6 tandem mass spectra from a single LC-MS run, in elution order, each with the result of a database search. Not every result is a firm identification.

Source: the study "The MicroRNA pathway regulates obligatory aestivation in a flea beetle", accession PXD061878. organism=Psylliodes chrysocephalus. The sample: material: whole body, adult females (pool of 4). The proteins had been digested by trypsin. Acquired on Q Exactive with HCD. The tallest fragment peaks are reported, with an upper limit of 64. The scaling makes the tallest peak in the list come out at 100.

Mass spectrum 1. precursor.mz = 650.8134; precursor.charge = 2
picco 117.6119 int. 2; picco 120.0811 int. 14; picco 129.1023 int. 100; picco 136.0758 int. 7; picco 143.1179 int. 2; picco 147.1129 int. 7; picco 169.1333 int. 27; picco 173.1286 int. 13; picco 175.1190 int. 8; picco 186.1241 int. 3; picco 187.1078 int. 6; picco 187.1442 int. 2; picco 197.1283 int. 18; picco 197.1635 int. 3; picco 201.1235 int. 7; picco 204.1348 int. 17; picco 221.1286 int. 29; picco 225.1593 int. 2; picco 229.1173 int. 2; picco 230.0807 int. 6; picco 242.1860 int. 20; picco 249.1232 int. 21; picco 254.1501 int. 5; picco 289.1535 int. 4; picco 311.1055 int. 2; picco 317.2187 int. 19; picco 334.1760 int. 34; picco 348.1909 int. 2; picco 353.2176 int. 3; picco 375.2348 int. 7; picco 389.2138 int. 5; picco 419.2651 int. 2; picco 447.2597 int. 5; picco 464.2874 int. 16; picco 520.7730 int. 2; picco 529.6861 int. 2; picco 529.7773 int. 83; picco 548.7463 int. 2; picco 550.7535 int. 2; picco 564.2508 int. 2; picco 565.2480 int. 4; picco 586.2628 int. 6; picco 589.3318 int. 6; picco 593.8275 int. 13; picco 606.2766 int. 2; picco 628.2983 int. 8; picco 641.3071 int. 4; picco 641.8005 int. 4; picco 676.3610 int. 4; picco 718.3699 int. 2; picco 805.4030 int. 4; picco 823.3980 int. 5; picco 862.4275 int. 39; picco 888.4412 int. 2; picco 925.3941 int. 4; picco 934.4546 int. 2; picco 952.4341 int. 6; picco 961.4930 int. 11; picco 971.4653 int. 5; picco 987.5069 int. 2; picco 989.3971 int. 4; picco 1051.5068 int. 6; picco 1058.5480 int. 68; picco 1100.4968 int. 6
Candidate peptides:
- TFVEM[Oxidation]SSLNQK selected as M+1, probability 0.85
Intensity explained: 30% | Observed mass: 1299.612 Da (M+1 peak)
Fragment matches:
picco 117.6119 int. 2 n/a; picco 120.0811 int. 14 imm(F); picco 129.1023 int. 100 y1-H2O; picco 136.0758 int. 7 n/a; picco 143.1179 int. 2 n/a; picco 147.1129 int. 7 y1; picco 169.1333 int. 27 n/a; picco 173.1286 int. 13 n/a; picco 175.1190 int. 8 n/a; picco 186.1241 int. 3 n/a; picco 187.1078 int. 6 n/a; picco 187.1442 int. 2 n/a; picco 197.1283 int. 18 n/a; picco 197.1635 int. 3 n/a; picco 201.1235 int. 7 n/a; picco 204.1348 int. 17 n/a; picco 221.1286 int. 29 a2; picco 225.1593 int. 2 n/a; picco 229.1173 int. 2 n/a; picco 230.0807 int. 6 n/a; picco 242.1860 int. 20 n/a; picco 249.1232 int. 21 b2; picco 254.1501 int. 5 n/a; picco 289.1535 int. 4 n/a; picco 311.1055 int. 2 n/a; picco 317.2187 int. 19 n/a; picco 334.1760 int. 34 n/a; picco 348.1909 int. 2 b3; picco 353.2176 int. 3 n/a; picco 375.2348 int. 7 n/a; picco 389.2138 int. 5 y3; picco 419.2651 int. 2 n/a; picco 447.2597 int. 5 n/a; picco 464.2874 int. 16 n/a; picco 520.7730 int. 2 n/a; picco 529.6861 int. 2 n/a; picco 529.7773 int. 83 n/a; picco 548.7463 int. 2 n/a; picco 550.7535 int. 2 n/a; picco 564.2508 int. 2 n/a; picco 565.2480 int. 4 n/a; picco 586.2628 int. 6 n/a; picco 589.3318 int. 6 y5; picco 593.8275 int. 13 n/a; picco 606.2766 int. 2 n/a; picco 628.2983 int. 8 n/a; picco 641.3071 int. 4 prec-H2O++; picco 641.8005 int. 4 prec-NH3++; picco 676.3610 int. 4 y6; picco 718.3699 int. 2 n/a; picco 805.4030 int. 4 n/a; picco 823.3980 int. 5 y7; picco 862.4275 int. 39 n/a; picco 888.4412 int. 2 y8-CH4SO; picco 925.3941 int. 4 n/a; picco 934.4546 int. 2 n/a; picco 952.4341 int. 6 y8; picco 961.4930 int. 11 n/a; picco 971.4653 int. 5 n/a; picco 987.5069 int. 2 y9-CH4SO; picco 989.3971 int. 4 n/a; picco 1051.5068 int. 6 y9; picco 1058.5480 int. 68 n/a; picco 1100.4968 int. 6 n/a

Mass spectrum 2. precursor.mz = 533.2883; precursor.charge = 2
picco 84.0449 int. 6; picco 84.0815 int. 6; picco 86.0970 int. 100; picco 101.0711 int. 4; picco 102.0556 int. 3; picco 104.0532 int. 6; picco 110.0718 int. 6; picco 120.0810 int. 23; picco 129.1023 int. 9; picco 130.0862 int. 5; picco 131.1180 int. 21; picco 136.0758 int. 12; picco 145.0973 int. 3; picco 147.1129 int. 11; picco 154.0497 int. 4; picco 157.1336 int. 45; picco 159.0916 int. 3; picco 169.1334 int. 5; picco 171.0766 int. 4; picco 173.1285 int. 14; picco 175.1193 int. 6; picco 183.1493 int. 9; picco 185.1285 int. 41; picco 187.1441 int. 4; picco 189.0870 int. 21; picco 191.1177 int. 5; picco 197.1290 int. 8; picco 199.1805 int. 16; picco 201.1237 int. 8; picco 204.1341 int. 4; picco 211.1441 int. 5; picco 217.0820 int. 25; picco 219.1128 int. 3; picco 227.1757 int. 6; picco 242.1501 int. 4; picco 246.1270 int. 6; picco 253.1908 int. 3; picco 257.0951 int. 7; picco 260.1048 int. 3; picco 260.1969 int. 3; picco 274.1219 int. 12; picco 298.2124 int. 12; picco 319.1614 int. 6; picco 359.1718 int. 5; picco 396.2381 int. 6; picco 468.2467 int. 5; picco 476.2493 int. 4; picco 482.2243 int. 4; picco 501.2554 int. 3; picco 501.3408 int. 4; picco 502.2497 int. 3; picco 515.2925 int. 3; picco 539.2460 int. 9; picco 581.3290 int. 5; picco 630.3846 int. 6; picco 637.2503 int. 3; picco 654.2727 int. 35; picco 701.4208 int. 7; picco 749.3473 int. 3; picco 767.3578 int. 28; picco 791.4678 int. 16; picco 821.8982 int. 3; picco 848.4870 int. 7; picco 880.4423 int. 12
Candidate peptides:
- SEFAEIQIK selected as M+1, probability 0.90
Intensity explained: 36% | Observed mass: 1064.562 Da (M+1 peak)
Fragment matches:
picco 84.0449 int. 6 imm(E-H2O); picco 84.0815 int. 6 imm(K-NH3); picco 86.0970 int. 100 imm(L/I); picco 101.0711 int. 4 imm(Q); picco 102.0556 int. 3 imm(E); picco 104.0532 int. 6 n/a; picco 110.0718 int. 6 n/a; picco 120.0810 int. 23 imm(F); picco 129.1023 int. 9 y1-H2O; picco 130.0862 int. 5 y1-NH3; picco 131.1180 int. 21 n/a; picco 136.0758 int. 12 n/a; picco 145.0973 int. 3 n/a; picco 147.1129 int. 11 y1; picco 154.0497 int. 4 n/a; picco 157.1336 int. 45 n/a; picco 159.0916 int. 3 n/a; picco 169.1334 int. 5 n/a; picco 171.0766 int. 4 n/a; picco 173.1285 int. 14 n/a; picco 175.1193 int. 6 n/a; picco 183.1493 int. 9 n/a; picco 185.1285 int. 41 n/a; picco 187.1441 int. 4 n/a; picco 189.0870 int. 21 a2; picco 191.1177 int. 5 n/a; picco 197.1290 int. 8 n/a; picco 199.1805 int. 16 n/a; picco 201.1237 int. 8 n/a; picco 204.1341 int. 4 n/a; picco 211.1441 int. 5 n/a; picco 217.0820 int. 25 b2; picco 219.1128 int. 3 n/a; picco 227.1757 int. 6 n/a; picco 242.1501 int. 4 n/a; picco 246.1270 int. 6 n/a; picco 253.1908 int. 3 n/a; picco 257.0951 int. 7 n/a; picco 260.1048 int. 3 n/a; picco 260.1969 int. 3 y2; picco 274.1219 int. 12 n/a; picco 298.2124 int. 12 n/a; picco 319.1614 int. 6 n/a; picco 359.1718 int. 5 n/a; picco 396.2381 int. 6 n/a; picco 468.2467 int. 5 n/a; picco 476.2493 int. 4 n/a; picco 482.2243 int. 4 n/a; picco 501.2554 int. 3 n/a; picco 501.3408 int. 4 y4; picco 502.2497 int. 3 n/a; picco 515.2925 int. 3 n/a; picco 539.2460 int. 9 n/a; picco 581.3290 int. 5 n/a; picco 630.3846 int. 6 y5; picco 637.2503 int. 3 n/a; picco 654.2727 int. 35 n/a; picco 701.4208 int. 7 y6; picco 749.3473 int. 3 n/a; picco 767.3578 int. 28 n/a; picco 791.4678 int. 16 n/a; picco 821.8982 int. 3 n/a; picco 848.4870 int. 7 y7; picco 880.4423 int. 12 n/a

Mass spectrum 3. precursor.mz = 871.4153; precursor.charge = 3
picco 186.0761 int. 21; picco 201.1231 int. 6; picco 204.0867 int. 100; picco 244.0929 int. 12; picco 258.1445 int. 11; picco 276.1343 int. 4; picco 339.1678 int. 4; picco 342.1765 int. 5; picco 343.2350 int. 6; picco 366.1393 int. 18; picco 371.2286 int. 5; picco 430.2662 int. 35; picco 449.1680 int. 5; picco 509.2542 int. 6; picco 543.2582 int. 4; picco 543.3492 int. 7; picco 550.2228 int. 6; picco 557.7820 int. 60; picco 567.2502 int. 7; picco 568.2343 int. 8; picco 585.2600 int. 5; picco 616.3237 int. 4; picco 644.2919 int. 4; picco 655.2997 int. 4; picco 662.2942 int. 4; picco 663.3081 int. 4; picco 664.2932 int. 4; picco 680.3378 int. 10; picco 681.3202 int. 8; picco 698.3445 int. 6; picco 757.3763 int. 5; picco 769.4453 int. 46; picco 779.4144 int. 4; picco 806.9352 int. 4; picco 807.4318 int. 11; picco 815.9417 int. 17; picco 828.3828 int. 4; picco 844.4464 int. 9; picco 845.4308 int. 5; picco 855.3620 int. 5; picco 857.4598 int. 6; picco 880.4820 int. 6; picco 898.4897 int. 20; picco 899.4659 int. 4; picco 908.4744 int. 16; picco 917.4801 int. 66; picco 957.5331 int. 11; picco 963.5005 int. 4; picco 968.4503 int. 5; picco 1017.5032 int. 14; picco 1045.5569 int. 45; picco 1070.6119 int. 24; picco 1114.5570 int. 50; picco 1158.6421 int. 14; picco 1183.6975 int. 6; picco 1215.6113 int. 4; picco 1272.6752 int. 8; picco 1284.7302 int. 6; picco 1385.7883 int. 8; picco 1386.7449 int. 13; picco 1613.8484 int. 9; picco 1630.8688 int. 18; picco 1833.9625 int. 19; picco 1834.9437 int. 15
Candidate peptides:
- SIGIC[Carbamidomethyl]MIGN[Deamidated]FQSSTPPSNQMEALK selected as M+1, probability 0.60
- SIGIC[Carbamidomethyl]MIGNFQ[Deamidated]SSTPPSNQMEALK selected as M+1, probability 0.20
- SIGIC[Carbamidomethyl]MIGNFQSSTPPSNQMEALK selected as M+2, probability 0.10
Observed mass: 2611.224 Da (M+1 peak)
Fragment matches (first sequence):
picco 186.0761 int. 21 n/a; picco 201.1231 int. 6 b2; picco 204.0867 int. 100 n/a; picco 244.0929 int. 12 n/a; picco 258.1445 int. 11 b3; picco 276.1343 int. 4 n/a; picco 339.1678 int. 4 n/a; picco 342.1765 int. 5 n/a; picco 343.2350 int. 6 a4; picco 366.1393 int. 18 n/a; picco 371.2286 int. 5 b4; picco 430.2662 int. 35 n/a; picco 449.1680 int. 5 n/a; picco 509.2542 int. 6 y9++; picco 543.2582 int. 4 n/a; picco 543.3492 int. 7 n/a; picco 550.2228 int. 6 n/a; picco 557.7820 int. 60 y10++; picco 567.2502 int. 7 n/a; picco 568.2343 int. 8 n/a; picco 585.2600 int. 5 n/a; picco 616.3237 int. 4 n/a; picco 644.2919 int. 4 b6-H2O; picco 655.2997 int. 4 n/a; picco 662.2942 int. 4 b6; picco 663.3081 int. 4 n/a; picco 664.2932 int. 4 n/a; picco 680.3378 int. 10 n/a; picco 681.3202 int. 8 n/a; picco 698.3445 int. 6 n/a; picco 757.3763 int. 5 b7-H2O; picco 769.4453 int. 46 n/a; picco 779.4144 int. 4 n/a; picco 806.9352 int. 4 n/a; picco 807.4318 int. 11 n/a; picco 815.9417 int. 17 n/a; picco 828.3828 int. 4 n/a; picco 844.4464 int. 9 n/a; picco 845.4308 int. 5 n/a; picco 855.3620 int. 5 n/a; picco 857.4598 int. 6 n/a; picco 880.4820 int. 6 n/a; picco 898.4897 int. 20 n/a; picco 899.4659 int. 4 n/a; picco 908.4744 int. 16 n/a; picco 917.4801 int. 66 n/a; picco 957.5331 int. 11 n/a; picco 963.5005 int. 4 n/a; picco 968.4503 int. 5 n/a; picco 1017.5032 int. 14 y9; picco 1045.5569 int. 45 n/a; picco 1070.6119 int. 24 n/a; picco 1114.5570 int. 50 y10; picco 1158.6421 int. 14 n/a; picco 1183.6975 int. 6 n/a; picco 1215.6113 int. 4 y11; picco 1272.6752 int. 8 n/a; picco 1284.7302 int. 6 n/a; picco 1385.7883 int. 8 n/a; picco 1386.7449 int. 13 n/a; picco 1613.8484 int. 9 n/a; picco 1630.8688 int. 18 n/a; picco 1833.9625 int. 19 n/a; picco 1834.9437 int. 15 n/a

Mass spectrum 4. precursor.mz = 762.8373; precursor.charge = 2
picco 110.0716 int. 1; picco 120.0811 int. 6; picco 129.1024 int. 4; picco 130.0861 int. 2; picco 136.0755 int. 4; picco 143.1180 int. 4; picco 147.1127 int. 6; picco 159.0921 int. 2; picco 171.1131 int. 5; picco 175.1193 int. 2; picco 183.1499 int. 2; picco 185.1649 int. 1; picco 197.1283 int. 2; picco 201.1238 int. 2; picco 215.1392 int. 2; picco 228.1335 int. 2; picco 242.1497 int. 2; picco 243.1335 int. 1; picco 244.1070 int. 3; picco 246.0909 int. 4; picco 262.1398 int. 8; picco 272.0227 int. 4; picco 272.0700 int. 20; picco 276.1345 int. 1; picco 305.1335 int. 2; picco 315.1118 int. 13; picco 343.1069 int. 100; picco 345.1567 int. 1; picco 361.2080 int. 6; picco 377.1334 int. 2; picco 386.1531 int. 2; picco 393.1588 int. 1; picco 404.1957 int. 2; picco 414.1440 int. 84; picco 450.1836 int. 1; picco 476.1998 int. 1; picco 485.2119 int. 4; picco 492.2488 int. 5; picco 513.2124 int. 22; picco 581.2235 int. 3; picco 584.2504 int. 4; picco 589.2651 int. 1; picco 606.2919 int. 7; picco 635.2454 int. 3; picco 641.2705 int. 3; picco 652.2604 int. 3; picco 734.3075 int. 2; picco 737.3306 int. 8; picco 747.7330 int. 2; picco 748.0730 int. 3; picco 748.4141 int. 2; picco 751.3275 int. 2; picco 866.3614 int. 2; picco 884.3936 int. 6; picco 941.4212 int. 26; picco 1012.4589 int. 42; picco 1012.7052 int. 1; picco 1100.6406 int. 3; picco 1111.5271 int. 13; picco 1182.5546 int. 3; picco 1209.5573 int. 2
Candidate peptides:
- C[Pyro-carbamidomethyl]GAAAVAGFMNMVDK, probability 0.70
Observed mass: 1523.660 Da
Fragment matches:
picco 110.0716 int. 1 n/a; picco 120.0811 int. 6 imm(F); picco 129.1024 int. 4 y1-H2O; picco 130.0861 int. 2 y1-NH3; picco 136.0755 int. 4 n/a; picco 143.1180 int. 4 internal-AV-CO; picco 147.1127 int. 6 y1; picco 159.0921 int. 2 n/a; picco 171.1131 int. 5 internal-AV; picco 175.1193 int. 2 n/a; picco 183.1499 int. 2 n/a; picco 185.1649 int. 1 n/a; picco 197.1283 int. 2 n/a; picco 201.1238 int. 2 n/a; picco 215.1392 int. 2 n/a; picco 228.1335 int. 2 internal-VAG; picco 242.1497 int. 2 internal-AAV; picco 243.1335 int. 1 n/a; picco 244.1070 int. 3 n/a; picco 246.0909 int. 4 internal-MN; picco 262.1398 int. 8 y2; picco 272.0227 int. 4 n/a; picco 272.0700 int. 20 b3; picco 276.1345 int. 1 internal-AGF; picco 305.1335 int. 2 n/a; picco 315.1118 int. 13 a4; picco 343.1069 int. 100 b4; picco 345.1567 int. 1 internal-NMV; picco 361.2080 int. 6 y3; picco 377.1334 int. 2 internal-MNM; picco 386.1531 int. 2 n/a; picco 393.1588 int. 1 internal-FMN; picco 404.1957 int. 2 n/a; picco 414.1440 int. 84 b5; picco 450.1836 int. 1 internal-GFMN; picco 476.1998 int. 1 internal-MNMV; picco 485.2119 int. 4 n/a; picco 492.2488 int. 5 y4; picco 513.2124 int. 22 b6; picco 581.2235 int. 3 n/a; picco 584.2504 int. 4 b7; picco 589.2651 int. 1 y5-NH3; picco 606.2919 int. 7 y5; picco 635.2454 int. 3 n/a; picco 641.2705 int. 3 b8; picco 652.2604 int. 3 n/a; picco 734.3075 int. 2 n/a; picco 737.3306 int. 8 y6; picco 747.7330 int. 2 n/a; picco 748.0730 int. 3 n/a; picco 748.4141 int. 2 n/a; picco 751.3275 int. 2 n/a; picco 866.3614 int. 2 n/a; picco 884.3936 int. 6 y7; picco 941.4212 int. 26 y8; picco 1012.4589 int. 42 y9; picco 1012.7052 int. 1 n/a; picco 1100.6406 int. 3 n/a; picco 1111.5271 int. 13 y10; picco 1182.5546 int. 3 y11; picco 1209.5573 int. 2 n/a

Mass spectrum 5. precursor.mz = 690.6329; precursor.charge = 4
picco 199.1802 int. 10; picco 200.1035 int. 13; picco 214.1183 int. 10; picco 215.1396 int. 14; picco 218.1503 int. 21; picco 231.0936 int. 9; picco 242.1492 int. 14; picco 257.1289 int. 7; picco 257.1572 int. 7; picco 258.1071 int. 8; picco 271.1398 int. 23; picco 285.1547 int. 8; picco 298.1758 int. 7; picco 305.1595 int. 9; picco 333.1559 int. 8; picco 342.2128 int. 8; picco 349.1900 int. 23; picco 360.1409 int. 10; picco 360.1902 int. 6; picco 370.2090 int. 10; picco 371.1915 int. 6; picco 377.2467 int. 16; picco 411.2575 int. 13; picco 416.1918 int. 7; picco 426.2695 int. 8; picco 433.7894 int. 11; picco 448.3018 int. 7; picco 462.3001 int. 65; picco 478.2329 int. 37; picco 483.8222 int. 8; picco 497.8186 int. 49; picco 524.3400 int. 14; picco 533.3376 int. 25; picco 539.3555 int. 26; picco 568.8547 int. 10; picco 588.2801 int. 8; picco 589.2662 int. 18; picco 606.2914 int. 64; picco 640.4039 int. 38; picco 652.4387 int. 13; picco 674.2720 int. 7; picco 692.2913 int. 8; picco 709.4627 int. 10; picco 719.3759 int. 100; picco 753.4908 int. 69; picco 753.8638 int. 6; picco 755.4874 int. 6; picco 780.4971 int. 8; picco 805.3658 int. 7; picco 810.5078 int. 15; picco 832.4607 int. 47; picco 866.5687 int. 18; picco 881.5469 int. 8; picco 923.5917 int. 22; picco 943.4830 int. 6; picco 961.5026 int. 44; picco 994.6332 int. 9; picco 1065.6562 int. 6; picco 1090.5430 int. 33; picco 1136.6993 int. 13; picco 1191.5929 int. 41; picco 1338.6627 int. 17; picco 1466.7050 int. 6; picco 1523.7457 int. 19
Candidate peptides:
- TIKPSILIGAAAVGGAFTEEIIQEMAK selected as M+1, probability 0.99
Intensity explained: 82% | Observed mass: 2758.502 Da (M+1 peak)
Fragment matches:
picco 199.1802 int. 10 n/a; picco 200.1035 int. 13 internal-GAA; picco 214.1183 int. 10 internal-AAA; picco 215.1396 int. 14 b2; picco 218.1503 int. 21 y2; picco 231.0936 int. 9 n/a; picco 242.1492 int. 14 internal-IQ; picco 257.1289 int. 7 n/a; picco 257.1572 int. 7 n/a; picco 258.1071 int. 8 internal-QE; picco 271.1398 int. 23 internal-GAAA; picco 285.1547 int. 8 internal-AVGG; picco 298.1758 int. 7 internal-PSI; picco 305.1595 int. 9 n/a; picco 333.1559 int. 8 internal-GGAF; picco 342.2128 int. 8 n/a; picco 349.1900 int. 23 y3; picco 360.1409 int. 10 internal-TEE; picco 360.1902 int. 6 y6++; picco 370.2090 int. 10 n/a; picco 371.1915 int. 6 internal-IQE; picco 377.2467 int. 16 b7++; picco 411.2575 int. 13 internal-PSIL; picco 416.1918 int. 7 n/a; picco 426.2695 int. 8 internal-IKPS; picco 433.7894 int. 11 b8++; picco 448.3018 int. 7 n/a; picco 462.3001 int. 65 b9++; picco 478.2329 int. 37 y4; picco 483.8222 int. 8 n/a; picco 497.8186 int. 49 b10++; picco 524.3400 int. 14 n/a; picco 533.3376 int. 25 b11++; picco 539.3555 int. 26 n/a; picco 568.8547 int. 10 b12++; picco 588.2801 int. 8 y5-H2O; picco 589.2662 int. 18 y5-NH3; picco 606.2914 int. 64 y5; picco 640.4039 int. 38 b6; picco 652.4387 int. 13 n/a; picco 674.2720 int. 7 n/a; picco 692.2913 int. 8 n/a; picco 709.4627 int. 10 n/a; picco 719.3759 int. 100 y6; picco 753.4908 int. 69 b7; picco 753.8638 int. 6 y14-NH3++; picco 755.4874 int. 6 n/a; picco 780.4971 int. 8 n/a; picco 805.3658 int. 7 n/a; picco 810.5078 int. 15 n/a; picco 832.4607 int. 47 y7; picco 866.5687 int. 18 b8; picco 881.5469 int. 8 n/a; picco 923.5917 int. 22 b9; picco 943.4830 int. 6 y8-H2O; picco 961.5026 int. 44 y8; picco 994.6332 int. 9 b10; picco 1065.6562 int. 6 n/a; picco 1090.5430 int. 33 y9; picco 1136.6993 int. 13 b12; picco 1191.5929 int. 41 y10; picco 1338.6627 int. 17 y11; picco 1466.7050 int. 6 n/a; picco 1523.7457 int. 19 y14

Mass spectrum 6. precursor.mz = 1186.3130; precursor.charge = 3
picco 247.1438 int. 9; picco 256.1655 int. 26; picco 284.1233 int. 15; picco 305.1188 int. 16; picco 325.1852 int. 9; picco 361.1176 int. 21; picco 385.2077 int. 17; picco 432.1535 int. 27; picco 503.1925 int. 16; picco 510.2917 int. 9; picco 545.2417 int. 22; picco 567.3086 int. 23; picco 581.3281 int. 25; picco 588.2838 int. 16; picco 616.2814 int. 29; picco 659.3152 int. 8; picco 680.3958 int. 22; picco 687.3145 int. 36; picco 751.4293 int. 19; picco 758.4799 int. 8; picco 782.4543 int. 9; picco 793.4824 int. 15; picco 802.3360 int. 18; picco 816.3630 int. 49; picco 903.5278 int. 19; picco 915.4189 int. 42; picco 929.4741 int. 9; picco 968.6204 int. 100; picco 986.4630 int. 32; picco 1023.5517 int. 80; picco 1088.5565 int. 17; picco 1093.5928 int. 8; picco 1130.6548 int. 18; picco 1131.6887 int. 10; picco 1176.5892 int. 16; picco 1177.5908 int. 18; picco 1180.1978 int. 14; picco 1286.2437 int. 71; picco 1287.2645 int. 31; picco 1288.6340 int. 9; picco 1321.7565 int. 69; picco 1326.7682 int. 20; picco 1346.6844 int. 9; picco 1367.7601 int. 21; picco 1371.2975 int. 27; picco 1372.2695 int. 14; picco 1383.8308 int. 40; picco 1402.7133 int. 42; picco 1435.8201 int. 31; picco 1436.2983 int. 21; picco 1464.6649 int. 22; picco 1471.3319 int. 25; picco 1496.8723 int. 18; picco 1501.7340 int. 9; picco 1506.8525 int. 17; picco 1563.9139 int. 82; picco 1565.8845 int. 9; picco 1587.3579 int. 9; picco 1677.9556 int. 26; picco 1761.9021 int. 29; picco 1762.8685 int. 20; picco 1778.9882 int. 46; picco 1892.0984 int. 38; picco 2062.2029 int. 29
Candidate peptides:
- ALAEC[Carbamidomethyl]AAEVAPDALIGIITNPVNS[Formyl]AVPIAAEVLKK, probability 0.35
Observed mass: 3555.917 Da
Fragment matches:
picco 247.1438 int. 9 n/a; picco 256.1655 int. 26 b3; picco 284.1233 int. 15 internal-APD; picco 305.1188 int. 16 n/a; picco 325.1852 int. 9 n/a; picco 361.1176 int. 21 internal-AEC[Carbamidomethyl]; picco 385.2077 int. 17 b4; picco 432.1535 int. 27 internal-AEC[Carbamidomethyl]A; picco 503.1925 int. 16 n/a; picco 510.2917 int. 9 internal-PDALI; picco 545.2417 int. 22 b5; picco 567.3086 int. 23 n/a; picco 581.3281 int. 25 internal-PIAAEV; picco 588.2838 int. 16 a6; picco 616.2814 int. 29 b6; picco 659.3152 int. 8 a7; picco 680.3958 int. 22 n/a; picco 687.3145 int. 36 b7; picco 751.4293 int. 19 n/a; picco 758.4799 int. 8 y7; picco 782.4543 int. 9 y15++; picco 793.4824 int. 15 n/a; picco 802.3360 int. 18 n/a; picco 816.3630 int. 49 b8; picco 903.5278 int. 19 n/a; picco 915.4189 int. 42 b9; picco 929.4741 int. 9 n/a; picco 968.6204 int. 100 y9; picco 986.4630 int. 32 b10; picco 1023.5517 int. 80 n/a; picco 1088.5565 int. 17 n/a; picco 1093.5928 int. 8 n/a; picco 1130.6548 int. 18 n/a; picco 1131.6887 int. 10 n/a; picco 1176.5892 int. 16 n/a; picco 1177.5908 int. 18 n/a; picco 1180.1978 int. 14 y23++; picco 1286.2437 int. 71 y25++; picco 1287.2645 int. 31 n/a; picco 1288.6340 int. 9 n/a; picco 1321.7565 int. 69 y26++; picco 1326.7682 int. 20 n/a; picco 1346.6844 int. 9 n/a; picco 1367.7601 int. 21 n/a; picco 1371.2975 int. 27 y27++; picco 1372.2695 int. 14 n/a; picco 1383.8308 int. 40 n/a; picco 1402.7133 int. 42 n/a; picco 1435.8201 int. 31 y28++; picco 1436.2983 int. 21 n/a; picco 1464.6649 int. 22 n/a; picco 1471.3319 int. 25 y29++; picco 1496.8723 int. 18 n/a; picco 1501.7340 int. 9 n/a; picco 1506.8525 int. 17 y30++; picco 1563.9139 int. 82 y15; picco 1565.8845 int. 9 n/a; picco 1587.3579 int. 9 n/a; picco 1677.9556 int. 26 y16; picco 1761.9021 int. 29 n/a; picco 1762.8685 int. 20 n/a; picco 1778.9882 int. 46 y17; picco 1892.0984 int. 38 y18; picco 2062.2029 int. 29 y20